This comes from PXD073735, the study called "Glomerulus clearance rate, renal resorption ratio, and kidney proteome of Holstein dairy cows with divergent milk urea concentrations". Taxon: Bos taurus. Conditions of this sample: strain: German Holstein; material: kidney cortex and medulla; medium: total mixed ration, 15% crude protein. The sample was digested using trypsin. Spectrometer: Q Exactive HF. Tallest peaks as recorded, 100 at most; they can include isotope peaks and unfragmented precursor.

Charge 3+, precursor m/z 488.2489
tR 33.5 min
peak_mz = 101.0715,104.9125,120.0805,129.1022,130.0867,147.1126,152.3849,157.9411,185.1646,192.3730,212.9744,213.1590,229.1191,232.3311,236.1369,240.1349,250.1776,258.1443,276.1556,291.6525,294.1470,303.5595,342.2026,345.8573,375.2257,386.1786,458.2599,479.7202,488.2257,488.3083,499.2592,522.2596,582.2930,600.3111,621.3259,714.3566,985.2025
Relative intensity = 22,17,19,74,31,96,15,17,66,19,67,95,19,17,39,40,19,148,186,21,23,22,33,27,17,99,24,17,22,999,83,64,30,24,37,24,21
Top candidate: RNDITNQVDLM(+15.99)K [99%]
Theoretical neutral mass: 1461.7246 Da
Bond coverage: 8 of 11
Protein match: 2-Hydroxyacid oxidase 2 (HAO2, Q3ZBW2)
Protein positions: 166-177
Species: Bos taurus
Order taken from the database: R1-D3, D9-L10
Explained peaks:
101.0715	Q immonium
129.1022	y1-H2O
130.0867	y1-NH3
147.1126	y1
291.6525	b5-H2O^2
294.1470	y2
386.1786	b3
458.2599	y4-CH4SO
499.2592	b4
522.2596	y4
582.2930	b5-H2O
600.3111	b5
621.3259	y5
714.3566	b6